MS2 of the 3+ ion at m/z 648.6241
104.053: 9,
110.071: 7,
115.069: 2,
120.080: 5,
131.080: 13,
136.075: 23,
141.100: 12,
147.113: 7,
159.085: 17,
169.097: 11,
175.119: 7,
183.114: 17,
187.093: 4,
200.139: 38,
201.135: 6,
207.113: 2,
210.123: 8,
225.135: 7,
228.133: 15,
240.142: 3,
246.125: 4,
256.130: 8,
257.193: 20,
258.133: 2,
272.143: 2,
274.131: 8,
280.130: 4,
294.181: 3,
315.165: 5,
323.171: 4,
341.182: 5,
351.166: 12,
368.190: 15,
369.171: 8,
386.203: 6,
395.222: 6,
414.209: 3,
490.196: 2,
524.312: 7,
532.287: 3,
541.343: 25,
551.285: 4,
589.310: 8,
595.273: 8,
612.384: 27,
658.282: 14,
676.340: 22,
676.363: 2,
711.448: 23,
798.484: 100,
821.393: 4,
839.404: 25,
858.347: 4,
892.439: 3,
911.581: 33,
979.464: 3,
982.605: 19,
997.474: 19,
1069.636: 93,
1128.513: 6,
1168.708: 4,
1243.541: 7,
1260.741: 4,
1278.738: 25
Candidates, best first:
* GTPASWTDMSAYSGHTFK (prob. 0.99)
Chemical formula: C86H122N22O28S; Calculated mass: 1942.8520 Da; Precursor error: -0.8 ppm; Bond coverage: 10 of 17; Residues whose order the peaks leave open: G1-P3, A4-T7, S10-A11, H15-T16
Marked peaks: 104.05 -> immonium M, 110.07 -> immonium H, 120.08 -> immonium F, 131.08 -> a2, 136.08 -> immonium Y, 147.11 -> y1, 228.13 -> a3, 256.13 -> b3, 258.13 -> y4-NH3++, 294.18 -> y2, 490.20 -> int SWTD, 532.29 -> y4, 589.31 -> y5, 658.28 -> int PASWTD, 676.34 -> y6, 821.39 -> y7-H2O, 839.40 -> y7, 892.44 -> y8-H2O, 979.46 -> y9-H2O, 997.47 -> y9, 1128.51 -> y10, 1243.54 -> y11

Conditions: The protease here was trypsin.